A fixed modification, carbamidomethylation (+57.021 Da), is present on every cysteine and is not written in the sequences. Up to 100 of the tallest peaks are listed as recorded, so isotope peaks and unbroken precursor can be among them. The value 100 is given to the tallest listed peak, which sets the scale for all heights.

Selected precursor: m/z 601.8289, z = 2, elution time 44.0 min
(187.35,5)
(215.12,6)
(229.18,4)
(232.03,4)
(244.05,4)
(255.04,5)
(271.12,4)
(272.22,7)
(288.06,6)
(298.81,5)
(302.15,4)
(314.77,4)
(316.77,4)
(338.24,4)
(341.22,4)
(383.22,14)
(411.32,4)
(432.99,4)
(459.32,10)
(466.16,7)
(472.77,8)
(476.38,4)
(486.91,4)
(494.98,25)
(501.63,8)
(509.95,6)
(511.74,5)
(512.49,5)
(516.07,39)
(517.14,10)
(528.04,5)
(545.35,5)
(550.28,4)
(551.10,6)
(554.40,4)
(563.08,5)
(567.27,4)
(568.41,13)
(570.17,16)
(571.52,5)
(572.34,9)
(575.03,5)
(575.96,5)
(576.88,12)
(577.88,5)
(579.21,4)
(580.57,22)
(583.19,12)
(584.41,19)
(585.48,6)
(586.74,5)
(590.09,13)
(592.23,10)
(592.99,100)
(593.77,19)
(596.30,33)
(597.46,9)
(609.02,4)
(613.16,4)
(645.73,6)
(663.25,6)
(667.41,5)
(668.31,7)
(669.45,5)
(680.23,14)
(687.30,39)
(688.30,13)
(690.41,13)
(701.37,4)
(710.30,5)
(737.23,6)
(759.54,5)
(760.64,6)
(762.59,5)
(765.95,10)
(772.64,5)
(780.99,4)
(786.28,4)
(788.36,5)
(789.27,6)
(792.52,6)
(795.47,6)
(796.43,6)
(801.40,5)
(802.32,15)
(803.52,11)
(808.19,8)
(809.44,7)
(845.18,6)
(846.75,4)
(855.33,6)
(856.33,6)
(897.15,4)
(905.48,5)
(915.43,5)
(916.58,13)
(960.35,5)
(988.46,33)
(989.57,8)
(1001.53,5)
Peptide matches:
- ITWDPPSGPVK(+6): 99%
Chemical formula: C50[13C]6H85N13O16
From protein: Collagen alpha-1(XIV) chain (Col14a1, Q80X19)
Position in protein: 848-858
Organism: Mus musculus
Neutral mass: 1201.643 Da
Order taken from the database: I1-T2, S7-K11
Peak assignments: 687.30 y7+, 802.32 y8+ +D, 988.46 y9+ +W, 494.98 y9++, 215.12 b2+ +IT, 516.07 b4+ +WD, 613.16 b5+ +P, 710.30 b6+ +P, 572.34 y6-H2O+, 383.22 b3-H2O+, 592.99 p-H2O++, 517.14 b4+ 13C, 688.30 y7+ 13C, 989.57 y9+ 13C

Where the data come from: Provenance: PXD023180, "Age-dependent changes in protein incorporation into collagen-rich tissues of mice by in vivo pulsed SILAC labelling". The material is from Mus musculus. Conditions of this sample: treatment: pulsed SILAC heavy lysine diet. Digestion: trypsin. Fragmentation by CID. Fragments were measured at unit resolution, so match them within 0.5 m/z.